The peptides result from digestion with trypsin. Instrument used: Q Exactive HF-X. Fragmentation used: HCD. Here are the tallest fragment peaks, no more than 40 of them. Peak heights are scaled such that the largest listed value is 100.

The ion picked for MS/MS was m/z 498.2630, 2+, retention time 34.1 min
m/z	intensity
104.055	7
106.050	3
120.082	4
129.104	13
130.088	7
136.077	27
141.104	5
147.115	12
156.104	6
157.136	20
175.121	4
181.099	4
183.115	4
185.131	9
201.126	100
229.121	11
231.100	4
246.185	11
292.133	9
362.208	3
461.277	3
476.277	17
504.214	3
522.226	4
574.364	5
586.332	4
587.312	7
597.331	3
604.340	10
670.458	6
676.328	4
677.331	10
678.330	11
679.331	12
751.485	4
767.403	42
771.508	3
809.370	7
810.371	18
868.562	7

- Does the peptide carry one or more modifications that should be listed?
  No, nothing to report.

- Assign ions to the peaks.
  129.104	y1-H2O
130.088	y1-NH3
136.077	immonium Y
147.115	y1
201.126	a2
229.121	b2
231.100	internal TE
246.185	y2
292.133	internal YQ
476.277	y4
522.226	internal YQTE
586.332	y5-H2O
587.312	y5-NH3
604.340	y5
767.403	y6

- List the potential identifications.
  DIYQTEVK
Match confidence: confident, 99%
Probably mixed in: KPTPITIVK, charge 2, m/z 498.83; its peaks: y6 670.458, b7 751.485, y7 771.508, y8 868.562